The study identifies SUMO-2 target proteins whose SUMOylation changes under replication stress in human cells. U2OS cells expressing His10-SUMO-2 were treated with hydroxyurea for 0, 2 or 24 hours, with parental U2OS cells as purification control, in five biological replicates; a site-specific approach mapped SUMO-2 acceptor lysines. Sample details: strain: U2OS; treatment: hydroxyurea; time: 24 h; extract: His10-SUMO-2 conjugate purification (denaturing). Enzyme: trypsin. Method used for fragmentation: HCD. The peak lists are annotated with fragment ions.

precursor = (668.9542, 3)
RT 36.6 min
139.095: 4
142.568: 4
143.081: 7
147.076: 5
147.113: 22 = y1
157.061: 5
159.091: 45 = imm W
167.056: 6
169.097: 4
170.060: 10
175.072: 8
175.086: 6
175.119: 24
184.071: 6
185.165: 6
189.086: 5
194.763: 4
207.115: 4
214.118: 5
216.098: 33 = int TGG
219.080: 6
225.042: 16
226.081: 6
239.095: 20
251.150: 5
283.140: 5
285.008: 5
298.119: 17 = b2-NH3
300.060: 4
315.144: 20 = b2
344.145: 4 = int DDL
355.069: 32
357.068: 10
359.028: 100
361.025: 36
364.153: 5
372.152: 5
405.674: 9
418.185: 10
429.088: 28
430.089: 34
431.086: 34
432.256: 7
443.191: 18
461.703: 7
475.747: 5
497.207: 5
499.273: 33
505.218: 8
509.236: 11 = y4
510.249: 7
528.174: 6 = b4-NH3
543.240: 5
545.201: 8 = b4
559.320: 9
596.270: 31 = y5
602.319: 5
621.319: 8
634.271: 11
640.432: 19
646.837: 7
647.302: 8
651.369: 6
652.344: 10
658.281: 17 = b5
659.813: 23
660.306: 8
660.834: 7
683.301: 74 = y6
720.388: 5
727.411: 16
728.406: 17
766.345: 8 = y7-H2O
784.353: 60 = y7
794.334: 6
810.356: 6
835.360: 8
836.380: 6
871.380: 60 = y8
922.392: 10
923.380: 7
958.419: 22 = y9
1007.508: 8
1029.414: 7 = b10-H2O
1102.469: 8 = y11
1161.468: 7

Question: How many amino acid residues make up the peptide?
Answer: It has 19 residues.

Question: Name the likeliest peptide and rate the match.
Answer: WQDDLSTGGSSSTSSTC(+57.02)TK
Est. probability: 99%

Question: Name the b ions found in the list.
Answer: b2, b4 and b5.

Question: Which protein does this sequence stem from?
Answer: One cut domain family member 2 (ONECUT2, O95948), residues 485 to 503.

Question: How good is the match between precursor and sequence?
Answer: From the calculated m/z, 668.9532, an error of +1.5 ppm follows.

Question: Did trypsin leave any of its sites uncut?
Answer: No.